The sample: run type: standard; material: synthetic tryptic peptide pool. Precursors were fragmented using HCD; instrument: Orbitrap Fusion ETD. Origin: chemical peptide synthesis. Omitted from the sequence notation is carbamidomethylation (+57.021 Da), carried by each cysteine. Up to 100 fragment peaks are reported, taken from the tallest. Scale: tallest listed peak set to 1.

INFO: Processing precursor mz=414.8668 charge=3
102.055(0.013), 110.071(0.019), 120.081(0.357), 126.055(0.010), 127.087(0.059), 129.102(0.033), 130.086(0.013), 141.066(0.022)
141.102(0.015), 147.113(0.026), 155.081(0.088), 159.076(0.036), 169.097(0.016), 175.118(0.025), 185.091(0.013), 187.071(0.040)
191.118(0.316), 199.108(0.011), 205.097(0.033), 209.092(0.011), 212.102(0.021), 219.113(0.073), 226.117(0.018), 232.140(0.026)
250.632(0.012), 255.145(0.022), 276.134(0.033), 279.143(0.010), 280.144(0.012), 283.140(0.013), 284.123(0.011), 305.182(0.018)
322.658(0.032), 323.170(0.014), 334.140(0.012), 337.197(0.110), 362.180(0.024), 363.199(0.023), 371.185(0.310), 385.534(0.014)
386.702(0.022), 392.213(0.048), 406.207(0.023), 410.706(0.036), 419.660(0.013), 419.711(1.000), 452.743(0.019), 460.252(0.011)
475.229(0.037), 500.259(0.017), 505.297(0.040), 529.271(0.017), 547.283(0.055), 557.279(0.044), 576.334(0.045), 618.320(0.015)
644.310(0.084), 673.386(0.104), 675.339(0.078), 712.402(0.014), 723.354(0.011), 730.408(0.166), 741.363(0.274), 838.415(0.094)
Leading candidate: AFGEPPSGHSTR
Certainty: near certain
Mods: none | Formula: C53H79N17O18 | Cleavages seen: 9 of 11 | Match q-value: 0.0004 | Measured neutral mass: 1241.579 Da | Residues the ladder does not order: A1-F2, S10-T11
Ion assignments: 419.71 = y8++, 120.08 = immonium F, 191.12 = a2+, 371.19 = y7++, 741.36 = y7+, 838.42 = y8+, 644.31 = y6+, 219.11 = b2+, 557.28 = y5+, 187.07 = GE internal, 159.08 = GE-CO internal, 410.71 = y8-H2O++, 205.10 = FG internal, 276.13 = b3+, 322.66 = y6++, 175.12 = y1+, 362.18 = y7-H2O++, 363.20 = y3+, 110.07 = immonium H, 500.26 = y4+, 185.09 = PS internal, 102.06 = immonium E, 250.63 = y4++, 334.14 = FGE internal, 723.35 = y7-H2O+, 284.12 = GEP internal, 279.14 = y5++